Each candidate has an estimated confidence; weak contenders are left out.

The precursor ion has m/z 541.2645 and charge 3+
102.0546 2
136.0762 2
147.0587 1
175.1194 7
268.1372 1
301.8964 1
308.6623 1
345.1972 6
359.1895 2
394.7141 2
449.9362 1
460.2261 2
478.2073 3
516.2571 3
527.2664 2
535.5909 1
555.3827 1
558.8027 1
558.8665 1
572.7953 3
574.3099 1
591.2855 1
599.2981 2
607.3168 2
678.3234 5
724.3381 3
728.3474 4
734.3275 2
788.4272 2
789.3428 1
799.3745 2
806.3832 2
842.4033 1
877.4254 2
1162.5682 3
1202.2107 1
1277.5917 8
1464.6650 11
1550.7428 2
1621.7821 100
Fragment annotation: y1 +R = 175.1194, y3 +C[+71.0371]E = 478.2073, y4 +I = 591.2855, y5 +S = 678.3234, y6 +Q = 806.3832, y7 +A = 877.4254, y9 +RE = 1162.5682, y10 +D = 1277.5917, b1 +[+229.1629]-D = 345.1972, b2 +D = 460.2261, b3++ +R = 308.6623, b7++ = 516.2571, b8++ +I = 572.7953, b10++ +C[+71.0371]E = 724.3381, b3-NH3 = 599.2981, b4-NH3 = 728.3474, b5-NH3 = 799.3745, p-NH3+++ = 535.5909, p = 1621.7821, imm E = 102.0546
Peptide: [+229.1629]-DDREAQSIC[+71.0371]ER
Match probability: 99%
PTMs: a TMT 6/10/11-plex tag on the N-terminus and propionamide on C9; Formula: C61[13C]4H109N20[15N]O25S; Theoretical neutral mass: 1620.7729 Da; Precursor mass error: -0.7 ppm; Share of listed intensity explained: 80%; Bond coverage: 9 of 10; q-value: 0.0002; Order taken from the database: C9-E10

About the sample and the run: In terms of species, the sample is from Mus musculus. The digestion used trypsin. Note that the instrument was LTQ Orbitrap Velos. Fragment m/z values are singly charged equivalents where a charge could be assigned, and as recorded otherwise.